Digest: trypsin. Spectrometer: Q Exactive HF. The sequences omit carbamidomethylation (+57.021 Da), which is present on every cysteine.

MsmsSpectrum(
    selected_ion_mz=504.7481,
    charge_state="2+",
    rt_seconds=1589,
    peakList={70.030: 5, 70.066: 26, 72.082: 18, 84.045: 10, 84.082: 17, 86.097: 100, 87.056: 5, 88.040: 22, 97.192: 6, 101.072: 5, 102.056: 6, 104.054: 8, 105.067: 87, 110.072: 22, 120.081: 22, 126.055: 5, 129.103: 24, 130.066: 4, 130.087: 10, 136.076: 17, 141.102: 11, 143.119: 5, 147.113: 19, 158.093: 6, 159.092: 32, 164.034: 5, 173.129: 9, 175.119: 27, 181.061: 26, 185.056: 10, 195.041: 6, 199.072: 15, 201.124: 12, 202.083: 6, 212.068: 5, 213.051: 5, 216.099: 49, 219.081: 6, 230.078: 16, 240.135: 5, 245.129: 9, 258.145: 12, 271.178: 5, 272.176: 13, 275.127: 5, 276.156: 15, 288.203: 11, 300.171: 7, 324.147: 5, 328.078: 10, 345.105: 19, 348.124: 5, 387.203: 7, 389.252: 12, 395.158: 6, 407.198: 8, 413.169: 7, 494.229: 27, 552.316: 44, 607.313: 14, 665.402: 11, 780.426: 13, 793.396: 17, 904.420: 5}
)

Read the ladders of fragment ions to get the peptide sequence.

Given a precursor m/z of 504.7481 and a charge of 2+, the neutral mass equals 1007.482 Da.

Reading from the C-terminal end, the y series starts at water plus a proton (19.018):
y1 147.113: +128.095 = K
y2 276.156: +129.043 = E
y3 407.198: +131.042 = M
y4 494.229: +87.031 = S
y5 607.313: +113.084 = L/I
y6 793.396: +186.083 = W
Spacing between the final y ion and MH+: 215.09 = perhaps N + T, or Q + S (order unknown)

Result: [gap 215.09]WLSMEK, incomplete where a mass is shown. L is written for L/I.

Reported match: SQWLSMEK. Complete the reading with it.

SQ weighs 215.091, for the gap of 215.09.
Total: 1007.475 Da calculated, 1007.482 Da from the precursor.

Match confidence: 99%
Annotation:
ion	m/z
y1+ +K	147.113
y2+ +E	276.156
y3+ +M	407.198
y4+ +S	494.229
y5+ +L	607.313
y6+ +W	793.396
b2+ +SQ	216.099
y1-H2O+	129.103
y1-NH3+	130.087
y2-H2O+	258.145
y7-NH3+	904.420
b2-NH3+	199.072
internal SME	348.124
internal WLS	387.203
immonium E-H2O	84.045
immonium K-NH3	84.082
immonium L/I	86.097
immonium Q	101.072
immonium E	102.056
immonium M	104.054
immonium W	159.092